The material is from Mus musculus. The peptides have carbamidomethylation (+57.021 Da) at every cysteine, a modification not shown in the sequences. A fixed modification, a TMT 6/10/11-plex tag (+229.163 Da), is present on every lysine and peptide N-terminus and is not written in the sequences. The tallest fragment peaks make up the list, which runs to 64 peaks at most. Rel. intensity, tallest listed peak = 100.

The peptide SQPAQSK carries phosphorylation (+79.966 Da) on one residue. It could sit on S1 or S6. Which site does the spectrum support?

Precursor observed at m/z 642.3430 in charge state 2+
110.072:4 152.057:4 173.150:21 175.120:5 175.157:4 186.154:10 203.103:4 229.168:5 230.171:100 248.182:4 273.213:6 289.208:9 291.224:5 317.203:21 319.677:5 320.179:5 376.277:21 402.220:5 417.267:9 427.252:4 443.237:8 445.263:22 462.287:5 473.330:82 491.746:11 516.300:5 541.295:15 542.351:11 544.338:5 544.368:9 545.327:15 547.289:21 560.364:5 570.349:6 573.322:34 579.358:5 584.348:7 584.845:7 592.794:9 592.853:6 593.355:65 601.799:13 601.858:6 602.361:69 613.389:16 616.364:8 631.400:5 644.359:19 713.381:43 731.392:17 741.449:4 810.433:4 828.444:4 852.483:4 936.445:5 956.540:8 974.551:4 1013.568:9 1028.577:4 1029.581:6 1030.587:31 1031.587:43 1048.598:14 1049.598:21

SQPAQS[Phospho]K, modified at S6. The observation of b1+ at 317.203 and b2+ at 445.263 is consistent with S6 and inconsistent with S1.

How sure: 0.99
Fragment annotation: 230.171 (tag ion), 289.208 (a1+), 317.203 (b1+), 376.277 (y1+), 417.267 (a2+), 427.252 (b2-H2O+), 445.263 (b2+), 593.355 (p-H3PO4++), 741.449 (y5-H3PO4+), 810.433 (b6-H3PO4+)